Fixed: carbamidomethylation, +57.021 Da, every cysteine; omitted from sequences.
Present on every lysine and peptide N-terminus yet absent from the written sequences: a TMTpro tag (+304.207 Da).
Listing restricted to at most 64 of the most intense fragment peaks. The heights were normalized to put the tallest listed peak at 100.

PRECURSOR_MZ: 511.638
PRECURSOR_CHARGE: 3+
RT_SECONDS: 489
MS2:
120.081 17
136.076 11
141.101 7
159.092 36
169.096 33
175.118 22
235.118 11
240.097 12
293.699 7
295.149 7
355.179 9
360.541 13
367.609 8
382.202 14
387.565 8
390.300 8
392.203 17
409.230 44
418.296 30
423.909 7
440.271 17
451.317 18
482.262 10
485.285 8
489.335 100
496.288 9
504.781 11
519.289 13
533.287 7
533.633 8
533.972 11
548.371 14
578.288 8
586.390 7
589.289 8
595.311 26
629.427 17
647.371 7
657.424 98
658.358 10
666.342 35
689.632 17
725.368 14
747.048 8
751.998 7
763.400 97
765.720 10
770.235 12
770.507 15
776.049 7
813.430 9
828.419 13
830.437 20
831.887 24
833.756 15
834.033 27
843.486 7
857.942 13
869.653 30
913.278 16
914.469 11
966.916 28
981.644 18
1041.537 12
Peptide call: LAPALPAWPHR
Conf.: confident, 99%
Explained intensity: 54%
Cleavages seen: 9 of 10
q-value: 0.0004
Measured neutral mass: 1531.892 Da
Fragment annotation:
m/z 489.335: b2+
m/z 657.424: b4+
m/z 763.400: y6+
m/z 409.230: y3+
m/z 159.092: imm W
m/z 666.342: y5+
m/z 169.096: internal AP
m/z 418.296: b1+
m/z 595.311: y4+
m/z 175.118: y1+
m/z 629.427: a4+
m/z 392.203: y3-NH3+
m/z 770.507: b5+
m/z 382.202: y6++
m/z 235.118: internal PH
m/z 390.300: a1+
m/z 589.289: internal PAWPH
m/z 578.288: y4-NH3+
m/z 295.149: y2-NH3+
m/z 141.101: internal AP-CO
m/z 586.390: b3+

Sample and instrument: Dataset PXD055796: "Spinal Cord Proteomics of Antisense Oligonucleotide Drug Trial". The sample was taken from Homo sapiens. For digestion, trypsin was used. Instrument: Orbitrap Astral (fragmentation by HCD).